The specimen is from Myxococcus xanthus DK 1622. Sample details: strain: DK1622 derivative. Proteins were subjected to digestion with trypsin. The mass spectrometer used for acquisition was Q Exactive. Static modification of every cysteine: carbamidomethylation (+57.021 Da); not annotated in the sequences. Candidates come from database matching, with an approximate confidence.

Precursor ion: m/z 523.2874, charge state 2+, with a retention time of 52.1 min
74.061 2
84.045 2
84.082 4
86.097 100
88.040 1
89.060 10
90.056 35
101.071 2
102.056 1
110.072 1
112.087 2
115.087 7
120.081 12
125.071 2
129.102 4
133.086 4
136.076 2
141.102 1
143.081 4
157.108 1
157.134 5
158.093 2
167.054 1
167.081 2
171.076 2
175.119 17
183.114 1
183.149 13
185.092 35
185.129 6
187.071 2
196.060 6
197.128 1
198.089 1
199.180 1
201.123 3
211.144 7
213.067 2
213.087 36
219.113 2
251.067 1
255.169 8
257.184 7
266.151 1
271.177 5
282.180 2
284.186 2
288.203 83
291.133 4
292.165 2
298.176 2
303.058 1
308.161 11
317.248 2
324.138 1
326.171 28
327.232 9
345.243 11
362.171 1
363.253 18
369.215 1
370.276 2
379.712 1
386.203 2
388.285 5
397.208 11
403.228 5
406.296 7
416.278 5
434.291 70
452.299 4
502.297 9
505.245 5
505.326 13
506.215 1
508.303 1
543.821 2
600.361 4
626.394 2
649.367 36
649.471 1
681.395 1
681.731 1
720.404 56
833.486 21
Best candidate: DPLAFVDLR, 0.99
PTMs: none | Chemical formula: C48H76N12O14 | Error: -0.1 ppm | Bond coverage: 7 of 8 | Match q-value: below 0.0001 | Protein match: Uncharacterized protein (MXAN_2426, Q1D9M7)
Peak identities:
- 86.097: imm L/I
- 88.040: a1
- 112.087: imm R-NH3
- 120.081: imm F
- 157.108: y1-H2O
- 157.134: internal-LA-CO
- 158.093: y1-NH3
- 175.119: y1
- 183.149: internal-PL-CO
- 185.092: a2
- 185.129: internal-LA
- 211.144: internal-PL
- 213.087: b2
- 219.113: internal-AF
- 271.177: y2-NH3
- 282.180: internal-PLA
- 288.203: y2
- 298.176: a3
- 308.161: b3-H2O
- 326.171: b3
- 362.171: internal-FVD
- 369.215: a4
- 386.203: y3-NH3
- 397.208: b4
- 403.228: y3
- 502.297: y4
- 649.367: y5
- 720.404: y6
- 833.486: y7